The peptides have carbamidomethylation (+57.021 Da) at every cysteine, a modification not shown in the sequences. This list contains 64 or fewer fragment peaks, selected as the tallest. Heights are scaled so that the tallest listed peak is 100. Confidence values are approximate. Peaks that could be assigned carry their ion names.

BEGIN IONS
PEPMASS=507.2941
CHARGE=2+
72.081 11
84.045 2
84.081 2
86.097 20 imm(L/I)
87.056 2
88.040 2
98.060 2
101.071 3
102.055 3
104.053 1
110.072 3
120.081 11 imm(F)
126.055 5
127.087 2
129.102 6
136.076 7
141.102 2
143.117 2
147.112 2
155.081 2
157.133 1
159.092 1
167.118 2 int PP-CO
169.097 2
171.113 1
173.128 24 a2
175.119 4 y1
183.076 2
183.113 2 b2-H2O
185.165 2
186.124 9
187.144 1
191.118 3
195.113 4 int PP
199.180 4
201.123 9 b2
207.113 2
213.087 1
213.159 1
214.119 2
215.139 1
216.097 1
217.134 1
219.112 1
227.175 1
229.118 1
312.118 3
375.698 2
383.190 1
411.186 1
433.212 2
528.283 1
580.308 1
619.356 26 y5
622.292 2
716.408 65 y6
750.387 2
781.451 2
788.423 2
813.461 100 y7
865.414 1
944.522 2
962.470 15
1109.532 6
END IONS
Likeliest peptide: SLPPPFLSR (confidence 90%)
Formula: C48H76N12O12
Calculated mass: 1012.5706 Da
Explained intensity: 66%
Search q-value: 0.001
Precursor neutral mass: 1012.574 Da
Order not shown by the fragments: S1-L2, P5-S8

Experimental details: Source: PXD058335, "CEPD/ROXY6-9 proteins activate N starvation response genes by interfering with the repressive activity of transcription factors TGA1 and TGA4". In terms of species, the sample is from Arabidopsis thaliana. Conditions of this sample: strain: Col-0; material: root; treatment: biotin 150 µM, 1 h; extract: streptavidin pull-down of biotinylated proteins. Proteins were subjected to digestion with trypsin. Instrument of acquisition: Q Exactive HF. Fragment m/z values are singly charged equivalents where a charge could be assigned, and as recorded otherwise.